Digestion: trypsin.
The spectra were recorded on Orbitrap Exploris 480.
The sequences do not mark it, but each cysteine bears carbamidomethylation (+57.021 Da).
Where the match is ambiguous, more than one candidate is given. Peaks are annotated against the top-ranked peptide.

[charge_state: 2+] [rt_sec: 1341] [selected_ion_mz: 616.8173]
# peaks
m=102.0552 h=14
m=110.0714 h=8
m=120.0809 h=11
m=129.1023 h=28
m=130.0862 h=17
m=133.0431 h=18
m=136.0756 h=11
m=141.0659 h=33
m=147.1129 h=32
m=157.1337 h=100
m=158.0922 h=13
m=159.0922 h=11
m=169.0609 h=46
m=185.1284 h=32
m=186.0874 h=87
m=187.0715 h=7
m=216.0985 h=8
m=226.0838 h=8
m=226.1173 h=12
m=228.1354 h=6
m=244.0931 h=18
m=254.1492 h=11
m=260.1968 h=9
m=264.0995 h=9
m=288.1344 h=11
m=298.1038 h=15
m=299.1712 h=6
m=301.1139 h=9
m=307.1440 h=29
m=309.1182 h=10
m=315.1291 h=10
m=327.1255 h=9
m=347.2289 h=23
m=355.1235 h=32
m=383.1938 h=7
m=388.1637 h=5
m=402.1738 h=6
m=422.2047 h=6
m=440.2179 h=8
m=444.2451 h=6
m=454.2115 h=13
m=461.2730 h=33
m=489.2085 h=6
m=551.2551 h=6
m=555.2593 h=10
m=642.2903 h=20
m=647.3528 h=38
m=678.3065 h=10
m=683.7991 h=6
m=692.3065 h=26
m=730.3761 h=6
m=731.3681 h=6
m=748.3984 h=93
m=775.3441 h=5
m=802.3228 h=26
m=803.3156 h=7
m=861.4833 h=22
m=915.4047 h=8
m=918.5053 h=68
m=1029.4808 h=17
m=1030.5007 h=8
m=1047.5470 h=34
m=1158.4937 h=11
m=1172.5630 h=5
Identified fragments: 102.0552 -> imm. E | 129.1023 -> y1-18 | 130.0862 -> y1-17 | 147.1129 -> y1 | 158.0922 -> a2 | 159.0922 -> imm. W | 169.0609 -> b2-17 | 186.0874 -> b2 | 187.0715 -> internal-EG | 216.0985 -> internal-NE-28 | 226.0838 -> internal-NE-18 | 244.0931 -> internal-NE | 260.1968 -> y2 | 288.1344 -> internal-TW | 298.1038 -> b3-17 | 301.1139 -> internal-NEG | 315.1291 -> b3 | 347.2289 -> y3 | 355.1235 -> b4-17 | 388.1637 -> internal-WNS | 444.2451 -> y4-17 | 461.2730 -> y4 | 489.2085 -> internal-TWNS | 647.3528 -> y5 | 731.3681 -> y6-17 | 748.3984 -> y6 | 861.4833 -> y7 | 918.5053 -> y8 | 1047.5470 -> y9
ID: ANEGLTWNSLK
Confidence: near certain, 99%
Other contenders: none close
Calculated mass: 1231.6197 Da
Mass error: +0.3 ppm
Intensity explained: 58%
Residues whose order the peaks leave open: A1-N2